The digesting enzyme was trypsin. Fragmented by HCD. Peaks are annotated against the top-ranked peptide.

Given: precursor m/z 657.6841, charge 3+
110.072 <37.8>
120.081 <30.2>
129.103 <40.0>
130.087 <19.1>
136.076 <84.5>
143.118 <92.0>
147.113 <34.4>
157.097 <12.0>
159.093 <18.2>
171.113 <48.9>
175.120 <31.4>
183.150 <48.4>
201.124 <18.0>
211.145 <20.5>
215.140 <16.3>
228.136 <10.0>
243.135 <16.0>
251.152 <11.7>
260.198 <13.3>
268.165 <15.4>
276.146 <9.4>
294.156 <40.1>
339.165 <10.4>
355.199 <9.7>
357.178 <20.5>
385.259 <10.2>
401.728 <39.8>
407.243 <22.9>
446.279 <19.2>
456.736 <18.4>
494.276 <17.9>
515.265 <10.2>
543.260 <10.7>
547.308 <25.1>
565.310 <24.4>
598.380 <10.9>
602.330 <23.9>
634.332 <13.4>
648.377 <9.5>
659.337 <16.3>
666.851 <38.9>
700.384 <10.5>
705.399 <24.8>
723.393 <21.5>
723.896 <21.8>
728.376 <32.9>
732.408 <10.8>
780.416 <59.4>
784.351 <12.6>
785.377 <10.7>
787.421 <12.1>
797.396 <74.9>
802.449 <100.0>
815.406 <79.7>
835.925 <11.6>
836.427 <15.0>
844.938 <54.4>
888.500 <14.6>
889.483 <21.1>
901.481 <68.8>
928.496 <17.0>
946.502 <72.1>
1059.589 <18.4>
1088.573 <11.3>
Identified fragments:
110.072	imm H
129.103	a2
130.087	y1-NH3
136.076	imm Y
143.118	int LG-CO
147.113	y1
157.097	b2
159.093	imm W
171.113	int LG
183.150	int PL-CO
201.124	int LS
211.145	int PL
251.152	int HL
260.198	y2
268.165	int PLG
276.146	b3-H2O
294.156	b3
355.199	int SPLG
357.178	int PGTT
401.728	y7++
407.243	b4
446.279	y3
456.736	b9++
494.276	b5
543.260	int PGTTW
547.308	b6-H2O
565.310	b6
648.377	y5
700.384	a7
705.399	y6
728.376	b7
797.396	b8-H2O
802.449	y7
815.406	b8
889.483	y8
928.496	y9-H2O
946.502	y9
1059.589	y10
Candidates, best first:
1. GVHLSAYSPLGSPGTTWLK (0.99)
Modifications: none
Calculated monoisotopic mass: 1970.0262 Da
Bond coverage: 16 of 18
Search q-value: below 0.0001
Neutral mass: 1970.030 Da